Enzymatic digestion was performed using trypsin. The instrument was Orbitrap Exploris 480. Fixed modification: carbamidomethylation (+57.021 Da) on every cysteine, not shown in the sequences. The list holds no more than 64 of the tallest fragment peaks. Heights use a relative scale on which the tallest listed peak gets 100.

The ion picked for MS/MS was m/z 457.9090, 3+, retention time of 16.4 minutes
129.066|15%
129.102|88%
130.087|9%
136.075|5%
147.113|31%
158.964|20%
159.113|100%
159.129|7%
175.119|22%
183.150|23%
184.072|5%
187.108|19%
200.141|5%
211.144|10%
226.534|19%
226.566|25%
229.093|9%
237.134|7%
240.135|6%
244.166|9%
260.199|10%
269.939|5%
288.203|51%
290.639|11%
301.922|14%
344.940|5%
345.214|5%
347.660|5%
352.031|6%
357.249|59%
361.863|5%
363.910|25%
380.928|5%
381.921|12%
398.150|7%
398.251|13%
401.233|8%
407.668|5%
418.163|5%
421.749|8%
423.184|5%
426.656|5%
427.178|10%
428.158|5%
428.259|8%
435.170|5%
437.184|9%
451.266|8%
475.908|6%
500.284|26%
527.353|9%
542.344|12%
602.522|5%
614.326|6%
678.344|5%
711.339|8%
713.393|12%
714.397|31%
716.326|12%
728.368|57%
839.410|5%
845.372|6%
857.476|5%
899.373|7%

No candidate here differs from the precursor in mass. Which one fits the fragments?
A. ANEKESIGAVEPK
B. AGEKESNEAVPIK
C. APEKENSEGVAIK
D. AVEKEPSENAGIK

Candidate B: AGEKESNEAVPIK. The counts of b and y ions that match are 3 for A, 9 for B, 3 for C and 3 for D.

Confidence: 0.99
Ion assignments: 129.066 [b2], 129.102 [y1-H2O], 130.087 [y1-NH3], 147.113 [y1], 260.199 [y2], 357.249 [y3], 423.184 [b8 2+], 527.353 [y5], 716.326 [b7], 845.372 [b8], 857.476 [y8], 899.373 [b9-NH3]